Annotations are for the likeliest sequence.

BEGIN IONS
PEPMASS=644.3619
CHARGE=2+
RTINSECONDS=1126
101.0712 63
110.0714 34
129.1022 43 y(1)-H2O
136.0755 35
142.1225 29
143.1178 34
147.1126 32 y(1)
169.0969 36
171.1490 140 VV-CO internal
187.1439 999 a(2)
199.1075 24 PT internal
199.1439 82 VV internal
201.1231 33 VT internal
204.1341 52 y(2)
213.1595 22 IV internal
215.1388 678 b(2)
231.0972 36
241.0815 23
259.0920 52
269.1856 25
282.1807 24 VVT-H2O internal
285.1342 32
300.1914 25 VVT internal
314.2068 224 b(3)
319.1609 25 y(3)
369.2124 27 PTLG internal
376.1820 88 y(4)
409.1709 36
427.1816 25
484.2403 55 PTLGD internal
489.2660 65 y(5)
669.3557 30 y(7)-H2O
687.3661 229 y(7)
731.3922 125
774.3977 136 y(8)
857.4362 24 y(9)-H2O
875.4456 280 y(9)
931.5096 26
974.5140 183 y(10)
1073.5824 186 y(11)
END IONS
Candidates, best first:
  TIVVTSPTLGDGK, 0.99
Modified residues: none
Theoretical neutral mass: 1286.7082 Da
Precursor error: +0.8 ppm
Matched intensity: 86%
Bond coverage: 10 of 12
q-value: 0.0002
Taxon: Acetivibrio thermocellus
Measured neutral mass: 1286.709 Da

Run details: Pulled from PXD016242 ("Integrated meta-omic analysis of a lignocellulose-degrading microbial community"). The enzyme used for digestion was trypsin. Fragmentation was carried out by HCD, with Q Exactive as the instrument.